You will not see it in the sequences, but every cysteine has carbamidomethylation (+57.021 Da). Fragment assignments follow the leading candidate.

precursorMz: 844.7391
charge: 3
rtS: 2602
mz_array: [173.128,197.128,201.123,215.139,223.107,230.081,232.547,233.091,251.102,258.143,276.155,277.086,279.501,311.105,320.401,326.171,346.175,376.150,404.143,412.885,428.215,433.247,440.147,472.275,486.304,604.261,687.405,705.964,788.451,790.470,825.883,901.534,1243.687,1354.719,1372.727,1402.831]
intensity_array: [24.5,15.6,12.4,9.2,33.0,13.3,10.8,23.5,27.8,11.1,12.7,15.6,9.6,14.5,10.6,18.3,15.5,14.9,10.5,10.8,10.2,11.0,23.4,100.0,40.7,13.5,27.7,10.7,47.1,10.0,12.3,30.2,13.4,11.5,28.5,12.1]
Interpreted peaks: y2 276.155; y4 472.275; y6 687.405; y7 788.451; y8 901.534; y11 1243.687; y12 1372.727; b2 251.102; y2-H2O 258.143; y12-H2O 1354.719; b2-H2O 233.091; b3-H2O 346.175; b5-H2O 604.261; a2 223.107; internal SL-CO 173.128; internal PV 197.128; internal SL 201.123; internal LT 215.139; internal M[+15.9949]E 277.086; internal YM[+15.9949] 311.105; internal PVE 326.171; internal M[+15.9949]EV 376.150; internal EYM[+15.9949] 440.147
Proposed sequence: YSLEEYM[+15.9949]EVENDLLTSKPVEK
Confidence: probable, 90%
Elemental formula: C111H174N24O41S
Monoisotopic mass: 2531.1989 Da
Intensity explained: 76%
Organism: Flavobacterium johnsoniae
Observed mass: 2531.195 Da
Residues the ladder does not order: Y1-S2, L3-V9, N11-L13, S16-K17, P18-V19, E20-K21

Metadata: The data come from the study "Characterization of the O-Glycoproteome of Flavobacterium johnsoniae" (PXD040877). The biological material was derived from Flavobacterium johnsoniae UW101. Sample conditions: strain: UW101; extract: SDS-PAGE gel bands, trypsin digest. Proteins were subjected to digestion with trypsin. The instrument was Orbitrap Fusion Lumos.